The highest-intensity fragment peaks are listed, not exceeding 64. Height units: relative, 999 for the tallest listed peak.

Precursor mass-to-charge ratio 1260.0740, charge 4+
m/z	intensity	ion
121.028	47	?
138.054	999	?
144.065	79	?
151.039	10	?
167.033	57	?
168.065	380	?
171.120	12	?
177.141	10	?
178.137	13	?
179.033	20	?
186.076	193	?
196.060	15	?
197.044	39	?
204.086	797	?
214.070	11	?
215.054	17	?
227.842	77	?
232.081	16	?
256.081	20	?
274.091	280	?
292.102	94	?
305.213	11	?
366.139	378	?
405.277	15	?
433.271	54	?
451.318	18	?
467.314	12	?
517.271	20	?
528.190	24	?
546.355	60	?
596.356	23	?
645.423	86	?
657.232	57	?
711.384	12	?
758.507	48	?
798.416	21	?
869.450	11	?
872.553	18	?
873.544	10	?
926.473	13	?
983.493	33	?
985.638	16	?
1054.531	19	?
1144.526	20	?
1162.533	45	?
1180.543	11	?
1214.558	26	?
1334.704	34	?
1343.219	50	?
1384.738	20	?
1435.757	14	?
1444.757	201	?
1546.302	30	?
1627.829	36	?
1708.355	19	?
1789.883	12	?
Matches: unknown
Neutral mass: 5036.267 Da

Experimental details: Species: Homo sapiens. Recorded for this sample: method: TMTpro 18-plex, Orbitrap HCD MS2. For digestion, trypsin was used. Fragmentation type: HCD.